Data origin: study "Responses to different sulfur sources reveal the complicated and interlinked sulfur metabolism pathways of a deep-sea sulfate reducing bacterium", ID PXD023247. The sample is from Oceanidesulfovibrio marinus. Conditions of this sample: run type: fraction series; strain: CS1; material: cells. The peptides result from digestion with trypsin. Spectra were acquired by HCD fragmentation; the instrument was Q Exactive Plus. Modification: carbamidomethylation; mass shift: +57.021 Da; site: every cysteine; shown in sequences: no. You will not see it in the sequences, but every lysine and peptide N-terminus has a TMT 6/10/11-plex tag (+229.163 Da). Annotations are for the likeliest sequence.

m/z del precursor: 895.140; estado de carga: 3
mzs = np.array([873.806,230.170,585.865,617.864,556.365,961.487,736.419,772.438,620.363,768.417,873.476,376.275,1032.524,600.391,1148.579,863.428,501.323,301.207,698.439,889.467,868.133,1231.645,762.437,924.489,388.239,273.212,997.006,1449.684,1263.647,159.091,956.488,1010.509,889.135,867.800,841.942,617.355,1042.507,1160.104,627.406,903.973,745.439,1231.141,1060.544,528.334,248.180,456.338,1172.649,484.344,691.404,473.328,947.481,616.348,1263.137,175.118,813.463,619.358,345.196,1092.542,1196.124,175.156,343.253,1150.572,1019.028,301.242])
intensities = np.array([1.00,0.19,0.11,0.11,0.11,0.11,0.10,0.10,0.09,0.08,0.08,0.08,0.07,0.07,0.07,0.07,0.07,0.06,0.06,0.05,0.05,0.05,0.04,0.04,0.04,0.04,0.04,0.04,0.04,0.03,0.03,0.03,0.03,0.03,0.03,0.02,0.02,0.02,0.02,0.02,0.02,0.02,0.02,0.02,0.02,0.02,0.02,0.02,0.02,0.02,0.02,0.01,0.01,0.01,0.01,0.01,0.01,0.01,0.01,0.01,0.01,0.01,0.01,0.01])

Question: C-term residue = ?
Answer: K, lysine.

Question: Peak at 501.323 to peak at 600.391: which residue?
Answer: The distance between the peaks is 99.068, which fits the residue mass of valine (V), 99.068.

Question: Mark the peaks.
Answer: parent-CH4SO^3 873.806, tag ion 230.170, y7-CH4SO^2 585.865, y7^2 617.864, y3-CH4SO 556.365, b13^2 961.487, y9-CH4SO^2 736.419, b6 772.438, y3 620.363, y9^2 768.417, y1 376.275, b15^2 1032.524, b4 600.391, b9 1148.579, b3 501.323, b1 301.207, y5-CH4SO 698.439, parent-NH3^3 889.467, y5 762.437, y12-CH4SO^2 924.489, b2 388.239, a1 273.212, b14^2 997.006, b11 1449.684, imm(W) 159.091, y12^2 956.488, y14-CH4SO^2 1010.509, parent-H2O^3 889.135, y14^2 1042.507, y4-CH4SO 627.406, b12^2 903.973, y4 691.404, a3 473.328, y12-H2O^2 947.481, y6-CH4SO 813.463

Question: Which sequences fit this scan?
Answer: ASLVGDFNDWDKDAAPM(+15.99)K
How sure: 0.99

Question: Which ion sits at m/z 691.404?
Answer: mz=691.404; ion=y4; description=the last 4 residues (APMK), charge 1+

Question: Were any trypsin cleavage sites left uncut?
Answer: missed=1; after K12.

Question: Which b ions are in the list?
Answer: b1, b2, b3, b4, b6, b9, b11, b12, b13, b14 and b15.